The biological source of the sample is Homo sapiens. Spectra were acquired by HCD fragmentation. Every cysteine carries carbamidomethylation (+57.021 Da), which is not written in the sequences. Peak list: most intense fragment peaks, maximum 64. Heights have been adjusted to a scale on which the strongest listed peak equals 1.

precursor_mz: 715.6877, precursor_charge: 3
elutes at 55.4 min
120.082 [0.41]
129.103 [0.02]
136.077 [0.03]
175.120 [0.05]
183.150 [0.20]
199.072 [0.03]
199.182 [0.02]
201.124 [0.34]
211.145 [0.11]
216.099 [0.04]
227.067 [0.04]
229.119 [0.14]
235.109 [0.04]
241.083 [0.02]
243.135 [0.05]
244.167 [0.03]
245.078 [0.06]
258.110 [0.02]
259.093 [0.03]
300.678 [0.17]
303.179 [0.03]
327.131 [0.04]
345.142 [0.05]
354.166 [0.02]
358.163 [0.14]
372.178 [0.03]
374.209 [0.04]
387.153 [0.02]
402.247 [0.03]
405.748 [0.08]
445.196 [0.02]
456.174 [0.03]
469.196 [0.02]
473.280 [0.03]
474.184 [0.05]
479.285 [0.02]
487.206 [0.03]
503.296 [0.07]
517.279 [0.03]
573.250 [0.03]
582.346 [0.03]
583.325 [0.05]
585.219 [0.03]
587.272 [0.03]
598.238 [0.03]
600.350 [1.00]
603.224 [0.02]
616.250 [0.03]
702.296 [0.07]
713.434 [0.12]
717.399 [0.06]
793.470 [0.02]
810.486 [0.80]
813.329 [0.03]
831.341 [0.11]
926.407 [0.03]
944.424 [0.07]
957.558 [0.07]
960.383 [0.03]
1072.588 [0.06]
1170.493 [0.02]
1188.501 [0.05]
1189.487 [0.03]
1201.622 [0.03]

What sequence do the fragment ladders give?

With m/z 715.6877 and charge 3+, the precursor has a neutral mass of 2144.041 Da.

We read the y series from the C-terminus, starting from water plus a proton (19.018):
y1 175.120: +156.102 = R
y2 303.179: +128.059 = Q
y3 402.247: +99.068 = V
y4 503.296: +101.049 = T
y5 600.350: +97.054 = P
y6 713.434: +113.084 = L/I
y7 810.486: +97.052 = P
y8 957.558: +147.072 = F
y9 1072.588: +115.030 = D
y10 1201.622: +129.034 = E
Remaining mass between the last y ion and MH+: 943.43 = an unread stretch

b-ion series, N-terminus onward, starting at 1.007 (a proton):
b2 229.119: +228.112 = maybe D + L/I, or E + V, or M + P; order not shown
b3 358.163: +129.044 = E
b4 445.196: +87.033 = S
b5 573.250: +128.054 = Q
b6 702.296: +129.046 = E
b7 831.341: +129.045 = E
b8 944.424: +113.083 = L/I
b10 1188.501: +244.077 = maybe D + E, or M(+15.99) + P; order not shown

From these steps alone: [gap 228.112]ESQEELEDFPLPTVQR. Each L may be isoleucine.

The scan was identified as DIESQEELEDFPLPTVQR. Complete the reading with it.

228.112: DI, 228.111 by calculation
Peptide mass: 2144.027 Da (calculated).

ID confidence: confident, 99%
Assignments: 175.120 is y1, 303.179 is y2, 402.247 is y3, 503.296 is y4, 600.350 is y5, 300.678 is y5++, 713.434 is y6, 810.486 is y7, 405.748 is y7++, 957.558 is y8, 479.285 is y8++, 1072.588 is y9, 1201.622 is y10, 229.119 is b2, 358.163 is b3, 445.196 is b4, 573.250 is b5, 702.296 is b6, 831.341 is b7, 944.424 is b8, 1188.501 is b10, 583.325 is y5-NH3, 813.329 is b7-H2O, 926.407 is b8-H2O, 1170.493 is b10-H2O, 201.124 is a2, 183.150 is internal PL-CO, 211.145 is internal PL, 216.099 is internal SQ, 227.067 is internal ED-H2O, 241.083 is internal EE-H2O, 243.135 is internal IE, 245.078 is internal ED, 258.110 is internal QE, 259.093 is internal EE, 327.131 is internal ESQ-H2O, 345.142 is internal ESQ, 354.166 is internal EEL-H2O, 372.178 is internal EEL, 387.153 is internal QEE, 474.184 is internal ESQE, 487.206 is internal ELED, 120.082 is F immonium